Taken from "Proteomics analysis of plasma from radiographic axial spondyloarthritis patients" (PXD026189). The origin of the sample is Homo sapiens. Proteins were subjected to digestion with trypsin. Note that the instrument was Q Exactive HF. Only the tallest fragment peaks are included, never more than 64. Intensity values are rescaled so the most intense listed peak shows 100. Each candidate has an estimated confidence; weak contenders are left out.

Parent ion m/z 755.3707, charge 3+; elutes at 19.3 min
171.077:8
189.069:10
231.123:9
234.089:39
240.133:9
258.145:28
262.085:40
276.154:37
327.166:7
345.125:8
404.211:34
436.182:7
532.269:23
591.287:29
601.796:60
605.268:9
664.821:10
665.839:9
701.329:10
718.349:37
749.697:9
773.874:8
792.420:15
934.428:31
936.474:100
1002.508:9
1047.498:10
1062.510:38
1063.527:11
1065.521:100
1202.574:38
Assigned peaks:
mz,ion
234.089,a2
258.145,y2-H2O
262.085,b2
276.154,y2
345.125,b3-H2O
404.211,y4
532.269,y5
591.287,b10-H2O(2+)
601.796,y11(2+)
605.268,b5
664.821,b11(2+)
665.839,y12(2+)
701.329,b6-NH3
718.349,b6
749.697,prec-NH3(3+)
773.874,y14(2+)
792.420,y7
934.428,b8
936.474,y9
1047.498,y10-H2O
1062.510,b9
1065.521,y10
1202.574,y11
Suggested sequence: C[+57.0215]TTNKLSEKHEGSFIQGAEK
How sure: near certain
Modifications: carbamidomethylation on C1
Formula: C95H154N28O34S
Calculated monoisotopic mass: 2263.0903 Da
Mass error: -0.0 ppm
Cleavages seen: 11 of 19
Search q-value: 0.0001
Protein match: Complement component C6 (C6, P13671)
Species: Homo sapiens
Observed mass: 2263.090 Da